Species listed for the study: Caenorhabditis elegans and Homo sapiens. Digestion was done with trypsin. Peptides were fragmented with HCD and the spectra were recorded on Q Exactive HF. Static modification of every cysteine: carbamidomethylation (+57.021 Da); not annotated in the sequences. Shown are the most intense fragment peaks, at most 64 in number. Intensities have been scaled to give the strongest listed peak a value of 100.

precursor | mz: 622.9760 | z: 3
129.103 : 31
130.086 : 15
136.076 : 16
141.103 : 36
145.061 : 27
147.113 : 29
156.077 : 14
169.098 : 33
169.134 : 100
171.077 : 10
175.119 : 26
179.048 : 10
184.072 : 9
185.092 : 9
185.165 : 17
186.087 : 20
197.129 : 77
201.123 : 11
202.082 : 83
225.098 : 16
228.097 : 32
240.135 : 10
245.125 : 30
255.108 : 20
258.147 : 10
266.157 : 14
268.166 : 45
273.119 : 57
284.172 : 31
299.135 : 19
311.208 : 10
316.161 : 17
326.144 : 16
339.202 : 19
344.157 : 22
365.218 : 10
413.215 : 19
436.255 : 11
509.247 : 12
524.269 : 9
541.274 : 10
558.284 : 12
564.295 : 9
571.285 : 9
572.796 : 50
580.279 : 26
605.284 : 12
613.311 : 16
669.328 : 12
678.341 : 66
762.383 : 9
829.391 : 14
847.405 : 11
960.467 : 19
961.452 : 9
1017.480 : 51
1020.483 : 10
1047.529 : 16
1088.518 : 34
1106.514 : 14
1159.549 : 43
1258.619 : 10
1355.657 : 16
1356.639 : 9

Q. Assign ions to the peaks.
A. 129.103 y1-H2O; 130.086 y1-NH3; 141.103 AP-CO internal; 145.061 b2; 147.113 y1; 169.098 AP internal; 169.134 PV-CO internal; 184.072 b3-H2O; 186.087 GGA internal; 197.129 PV internal; 202.082 b3; 240.135 AAP internal; 245.125 a4; 255.108 b4-H2O; 258.147 y2-H2O; 268.166 APV internal; 273.119 b4; 316.161 a5; 326.144 b5-H2O; 339.202 APVA internal; 344.157 b5; 365.218 PAPV internal; 413.215 y3; 436.255 PAPVA internal; 509.247 y9^2; 541.274 y4; 580.279 y11^2; 669.328 y5; 678.341 y13^2; 762.383 y15^2; 1017.480 y9; 1088.518 y10; 1159.549 y11; 1258.619 y12; 1355.657 y13

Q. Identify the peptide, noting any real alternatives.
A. SGGAAPAPVAAGGSFQQHEK
Confidence: 0.99
Alternatives: -

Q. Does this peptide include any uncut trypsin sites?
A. None.

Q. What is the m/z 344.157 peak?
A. m/z: 344.157 | Ion: b5 | Description: the first 5 residues (SGGAA), charge 1+

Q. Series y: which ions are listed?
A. y1, y3, y4, y5, y9, y10, y11, y12, y13 and y15.

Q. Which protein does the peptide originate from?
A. ERGIC-53-like protein (ile-1, G5EDE8, Caenorhabditis elegans), residues 356 to 375.